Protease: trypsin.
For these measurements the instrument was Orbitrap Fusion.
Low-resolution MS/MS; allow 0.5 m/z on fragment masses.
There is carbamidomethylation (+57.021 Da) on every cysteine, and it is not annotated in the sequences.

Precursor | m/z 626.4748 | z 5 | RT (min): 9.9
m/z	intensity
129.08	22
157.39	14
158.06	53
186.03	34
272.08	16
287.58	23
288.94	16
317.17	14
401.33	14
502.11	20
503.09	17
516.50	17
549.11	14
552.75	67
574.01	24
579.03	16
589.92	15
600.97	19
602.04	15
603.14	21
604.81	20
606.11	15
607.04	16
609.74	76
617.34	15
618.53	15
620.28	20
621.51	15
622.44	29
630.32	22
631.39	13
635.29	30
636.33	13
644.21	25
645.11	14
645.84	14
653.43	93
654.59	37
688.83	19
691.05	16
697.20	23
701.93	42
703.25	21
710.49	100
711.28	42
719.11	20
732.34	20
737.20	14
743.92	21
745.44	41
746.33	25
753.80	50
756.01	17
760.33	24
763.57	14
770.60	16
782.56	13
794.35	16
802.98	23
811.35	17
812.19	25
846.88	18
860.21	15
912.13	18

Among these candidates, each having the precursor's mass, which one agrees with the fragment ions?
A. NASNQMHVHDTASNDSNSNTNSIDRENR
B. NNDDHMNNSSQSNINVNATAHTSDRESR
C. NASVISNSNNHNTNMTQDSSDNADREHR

A
A count of matched b and y ions gives 20 for A, 3 for B and 1 for C.

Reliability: near certain
Fragment matches:
| m/z | ion |
|---|---|
| 710.49 | y12++ |
| 653.43 | y11++ |
| 552.75 | y9++ |
| 158.06 | a2 |
| 745.44 | b14-H2O++ |
| 186.03 | b2 |
| 812.19 | b15++ |
| 912.13 | y16++ |
| 811.35 | y14++ |